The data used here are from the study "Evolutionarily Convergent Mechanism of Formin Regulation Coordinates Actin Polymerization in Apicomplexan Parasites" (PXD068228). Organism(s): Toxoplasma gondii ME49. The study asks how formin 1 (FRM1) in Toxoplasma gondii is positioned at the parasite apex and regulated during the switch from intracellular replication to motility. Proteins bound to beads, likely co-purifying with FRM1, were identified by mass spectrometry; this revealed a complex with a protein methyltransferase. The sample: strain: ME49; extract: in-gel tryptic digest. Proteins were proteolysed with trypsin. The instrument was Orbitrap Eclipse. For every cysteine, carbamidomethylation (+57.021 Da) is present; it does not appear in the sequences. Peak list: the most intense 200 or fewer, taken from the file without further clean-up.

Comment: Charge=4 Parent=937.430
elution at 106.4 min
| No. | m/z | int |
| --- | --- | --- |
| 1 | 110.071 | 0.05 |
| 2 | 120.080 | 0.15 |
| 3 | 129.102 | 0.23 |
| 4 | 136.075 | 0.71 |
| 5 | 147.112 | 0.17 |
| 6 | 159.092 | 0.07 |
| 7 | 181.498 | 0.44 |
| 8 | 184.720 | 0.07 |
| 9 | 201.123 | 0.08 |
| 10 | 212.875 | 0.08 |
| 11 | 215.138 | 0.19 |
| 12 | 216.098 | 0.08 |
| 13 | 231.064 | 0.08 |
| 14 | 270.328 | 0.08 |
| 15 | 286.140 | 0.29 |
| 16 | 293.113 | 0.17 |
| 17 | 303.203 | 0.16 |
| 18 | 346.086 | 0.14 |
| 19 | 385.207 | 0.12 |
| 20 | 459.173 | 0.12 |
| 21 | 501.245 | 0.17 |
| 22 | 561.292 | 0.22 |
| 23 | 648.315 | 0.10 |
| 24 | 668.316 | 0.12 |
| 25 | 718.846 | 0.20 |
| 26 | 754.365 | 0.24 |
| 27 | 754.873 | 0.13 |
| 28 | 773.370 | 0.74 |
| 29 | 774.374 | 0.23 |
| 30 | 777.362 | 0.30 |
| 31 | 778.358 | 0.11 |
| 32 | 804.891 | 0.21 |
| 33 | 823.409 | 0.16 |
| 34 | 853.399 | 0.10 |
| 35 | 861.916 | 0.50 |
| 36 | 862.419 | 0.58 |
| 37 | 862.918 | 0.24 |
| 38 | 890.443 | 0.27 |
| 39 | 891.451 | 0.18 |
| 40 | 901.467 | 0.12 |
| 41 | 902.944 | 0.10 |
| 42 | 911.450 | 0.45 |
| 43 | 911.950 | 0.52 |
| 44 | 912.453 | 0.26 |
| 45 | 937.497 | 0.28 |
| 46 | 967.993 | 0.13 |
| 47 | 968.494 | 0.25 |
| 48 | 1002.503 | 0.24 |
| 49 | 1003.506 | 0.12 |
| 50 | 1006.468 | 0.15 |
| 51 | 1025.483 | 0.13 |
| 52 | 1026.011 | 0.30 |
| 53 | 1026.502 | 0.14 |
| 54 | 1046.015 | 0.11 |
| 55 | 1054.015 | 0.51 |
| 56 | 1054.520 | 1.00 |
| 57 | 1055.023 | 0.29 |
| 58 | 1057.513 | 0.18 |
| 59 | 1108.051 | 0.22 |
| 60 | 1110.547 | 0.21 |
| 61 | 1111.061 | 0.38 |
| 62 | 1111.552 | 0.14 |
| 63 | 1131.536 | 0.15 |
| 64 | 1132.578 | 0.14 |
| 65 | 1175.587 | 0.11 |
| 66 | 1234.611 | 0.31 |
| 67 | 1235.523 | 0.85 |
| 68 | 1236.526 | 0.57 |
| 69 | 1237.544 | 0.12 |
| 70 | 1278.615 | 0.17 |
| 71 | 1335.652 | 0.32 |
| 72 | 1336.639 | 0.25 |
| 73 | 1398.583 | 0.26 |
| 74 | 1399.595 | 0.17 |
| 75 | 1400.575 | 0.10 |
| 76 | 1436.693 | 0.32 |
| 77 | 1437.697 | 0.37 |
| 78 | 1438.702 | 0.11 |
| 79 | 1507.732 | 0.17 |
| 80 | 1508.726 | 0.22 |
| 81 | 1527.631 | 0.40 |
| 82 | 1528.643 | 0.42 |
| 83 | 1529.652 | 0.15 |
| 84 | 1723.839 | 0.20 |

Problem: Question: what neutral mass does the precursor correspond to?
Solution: The m/z less the proton mass (1.00728), all multiplied by 4, is 3745.691 Da.

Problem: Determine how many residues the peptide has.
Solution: A total of 33 residues.

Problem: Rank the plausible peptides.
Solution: KWADFELDDDYELGDLVNTATGFETKPDEEGVK 90%

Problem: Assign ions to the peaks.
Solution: 120.080 -> imm(F) | 129.102 -> y1-H2O | 136.075 -> imm(Y) | 147.112 -> y1 | 159.092 -> imm(W) | 216.098 -> NT internal | 231.064 -> DD internal | 286.140 -> LGD internal | 293.113 -> YE internal | 303.203 -> y3 | 346.086 -> DDD internal | 385.207 -> GDLV internal | 459.173 -> LDDD internal | 501.245 -> b4 | 561.292 -> y5 | 648.315 -> b5 | 668.316 -> y12^2 | 718.846 -> y13^2 | 754.365 -> y14^2 | 754.873 -> y14^2 13C | 773.370 -> y7 | 774.374 -> y7 13C | 777.362 -> b6 | 778.358 -> b6 13C | 804.891 -> y15^2 | 853.399 -> y16-NH3^2 | 861.916 -> y16^2 | 862.419 -> y16^2 13C | 862.918 -> y16^2 13C2 | 890.443 -> b7 | 891.451 -> b7 13C | 901.467 -> y8 | 902.944 -> y17-NH3^2 | 911.450 -> y17^2 | 911.950 -> y17^2 13C | 912.453 -> y17^2 13C2 | 967.993 -> y18^2 | 968.494 -> y18^2 13C | 1002.503 -> y9 | 1003.506 -> y9 13C | 1054.015 -> y20^2 | 1054.520 -> y20^2 13C | 1055.023 -> y20^2 13C2 | 1110.547 -> y21^2 | 1131.536 -> y10 | 1235.523 -> b10 | 1236.526 -> b10 13C | 1278.615 -> y11 | 1335.652 -> y12 | 1398.583 -> b11 | 1399.595 -> b11 13C | 1436.693 -> y13 | 1437.697 -> y13 13C | 1438.702 -> y13 13C2 | 1507.732 -> y14 | 1508.726 -> y14 13C | 1527.631 -> b12 | 1528.643 -> b12 13C | 1529.652 -> b12 13C2